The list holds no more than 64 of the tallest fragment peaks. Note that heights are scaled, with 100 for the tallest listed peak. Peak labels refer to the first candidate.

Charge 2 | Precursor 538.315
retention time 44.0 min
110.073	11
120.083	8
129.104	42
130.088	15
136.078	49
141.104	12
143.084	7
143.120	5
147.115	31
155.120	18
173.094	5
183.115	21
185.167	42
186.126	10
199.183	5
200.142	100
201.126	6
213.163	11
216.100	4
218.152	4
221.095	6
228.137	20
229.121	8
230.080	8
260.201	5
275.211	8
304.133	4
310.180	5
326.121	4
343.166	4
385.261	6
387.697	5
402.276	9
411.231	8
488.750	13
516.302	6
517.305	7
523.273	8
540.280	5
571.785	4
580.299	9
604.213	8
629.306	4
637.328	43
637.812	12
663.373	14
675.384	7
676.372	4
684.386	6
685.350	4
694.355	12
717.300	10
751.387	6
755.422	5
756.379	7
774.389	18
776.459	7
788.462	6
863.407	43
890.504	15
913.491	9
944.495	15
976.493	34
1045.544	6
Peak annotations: 385.261 y3, 516.302 y4, 663.373 y5, 776.459 y6, 890.504 y7, 186.126 b2, 120.083 Imm-F
Interpretation: GKNLFMPIR
Assignment confidence: 90%
Other contenders: nothing close
Modified residues: none
Elemental formula: C49H82N14O11S
Theoretical neutral mass: 1074.6008 Da
Bonds covered: 5 of 8
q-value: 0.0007
Observed mass: 1074.615 Da
Order not shown by the fragments: G1-K2, P7-R9
Another precursor seems to contribute: NILDNTGIHPETYK, charge 3, m/z 538.95; its peaks: 147.115 y1, 228.137 b2, 310.180 y2, 411.231 y3, 637.328 y5, 774.389 y6, 944.495 y8, 1045.544 y9

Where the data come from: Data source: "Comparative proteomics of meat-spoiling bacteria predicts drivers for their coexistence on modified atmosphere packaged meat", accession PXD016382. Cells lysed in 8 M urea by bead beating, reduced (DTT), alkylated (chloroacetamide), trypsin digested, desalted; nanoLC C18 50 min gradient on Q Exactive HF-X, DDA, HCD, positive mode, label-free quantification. Sample conditions: material: bacterial cells; medium: meat simulation medium; time: exponential growth phase. Cleavage enzyme: trypsin. Instrument: Q Exactive HF-X; fragmentation: HCD.